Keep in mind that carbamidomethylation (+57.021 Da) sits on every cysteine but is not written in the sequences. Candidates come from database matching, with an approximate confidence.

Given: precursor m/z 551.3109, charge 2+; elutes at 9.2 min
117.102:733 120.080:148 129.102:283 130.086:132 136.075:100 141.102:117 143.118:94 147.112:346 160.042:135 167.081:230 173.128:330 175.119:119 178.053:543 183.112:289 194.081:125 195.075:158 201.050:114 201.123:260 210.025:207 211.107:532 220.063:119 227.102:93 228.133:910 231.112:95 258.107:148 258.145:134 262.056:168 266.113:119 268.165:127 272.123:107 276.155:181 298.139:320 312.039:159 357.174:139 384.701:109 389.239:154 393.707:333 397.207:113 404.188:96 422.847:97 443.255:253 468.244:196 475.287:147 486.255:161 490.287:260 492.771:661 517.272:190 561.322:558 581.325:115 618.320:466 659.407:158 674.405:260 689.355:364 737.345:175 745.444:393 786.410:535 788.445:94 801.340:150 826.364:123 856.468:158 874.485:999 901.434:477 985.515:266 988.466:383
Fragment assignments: [(147.11, "y1"), (276.16, "y2"), (389.24, "y3"), (490.29, "y4"), (561.32, "y5"), (674.41, "y6"), (745.44, "y7"), (874.49, "y8"), (228.13, "b2"), (357.17, "b3"), (129.10, "y1-H2O"), (130.09, "y1-NH3"), (258.15, "y2-H2O"), (856.47, "y8-H2O"), (985.52, "y9-NH3"), (492.77, "y9-H2O++"), (211.11, "b2-NH3")]
Peptide call: VQEAIATIEK (0.99)
Modified residues: none; Elemental formula: C48H84N12O17; Calculated monoisotopic mass: 1100.6077 Da; Precursor mass error: -0.4 ppm; Explained intensity: 39%; Order not fixed by the main ion series: V1-Q2

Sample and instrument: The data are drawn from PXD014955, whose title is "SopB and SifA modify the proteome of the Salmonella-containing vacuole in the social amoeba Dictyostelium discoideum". Species listed for the study: Dictyostelium discoideum and Salmonella enterica subsp. enterica serovar Typhimurium str. 14028S. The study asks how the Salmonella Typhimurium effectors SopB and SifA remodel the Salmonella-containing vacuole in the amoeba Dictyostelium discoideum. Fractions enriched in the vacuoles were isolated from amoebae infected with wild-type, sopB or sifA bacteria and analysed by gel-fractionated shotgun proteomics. Recorded for this sample: fraction: gel slice 1. Peptides were generated by digestion with trypsin. MS2 spectra: HCD, acquired on Q Exactive.